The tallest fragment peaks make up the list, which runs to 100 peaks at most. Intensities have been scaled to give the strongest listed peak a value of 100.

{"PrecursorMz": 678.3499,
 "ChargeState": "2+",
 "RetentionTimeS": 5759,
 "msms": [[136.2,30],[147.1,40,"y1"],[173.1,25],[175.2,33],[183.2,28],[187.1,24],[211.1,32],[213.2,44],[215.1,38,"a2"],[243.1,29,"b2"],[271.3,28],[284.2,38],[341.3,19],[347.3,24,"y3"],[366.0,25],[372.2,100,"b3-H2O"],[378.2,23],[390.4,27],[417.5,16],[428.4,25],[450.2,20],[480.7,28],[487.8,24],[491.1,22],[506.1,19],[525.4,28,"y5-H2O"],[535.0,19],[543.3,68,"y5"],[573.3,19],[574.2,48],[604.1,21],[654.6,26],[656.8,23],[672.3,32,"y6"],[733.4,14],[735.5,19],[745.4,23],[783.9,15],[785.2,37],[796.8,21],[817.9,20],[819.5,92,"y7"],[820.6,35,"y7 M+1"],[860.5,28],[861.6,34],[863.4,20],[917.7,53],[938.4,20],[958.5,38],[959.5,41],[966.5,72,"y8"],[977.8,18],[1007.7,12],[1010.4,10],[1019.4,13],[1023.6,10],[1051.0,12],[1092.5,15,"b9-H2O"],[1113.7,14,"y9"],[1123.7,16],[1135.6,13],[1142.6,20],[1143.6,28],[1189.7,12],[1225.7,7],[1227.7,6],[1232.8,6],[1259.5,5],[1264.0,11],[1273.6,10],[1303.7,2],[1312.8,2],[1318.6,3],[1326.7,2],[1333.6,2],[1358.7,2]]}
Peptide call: ELM[Oxidation]FFEPVTVK - secure
Mods: oxidation on M3; Formula: C64H98N12O18S; Precursor error: +0.7 ppm; Cleavages seen: 7 of 10; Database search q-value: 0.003; Protein: BOS complex subunit NOMO1 (nomo, X1WEJ6); Location: 373-383; Order not shown by the fragments: E1-L2, P7-V8, T9-V10

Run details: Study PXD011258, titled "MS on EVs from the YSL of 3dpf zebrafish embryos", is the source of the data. The biological source of the sample is Danio rerio. Sample details: material: extracellular vesicles. Protease for the digest: trypsin. Data were collected with HCD fragmentation on LTQ Orbitrap. Fragment tolerance: 0.5 m/z.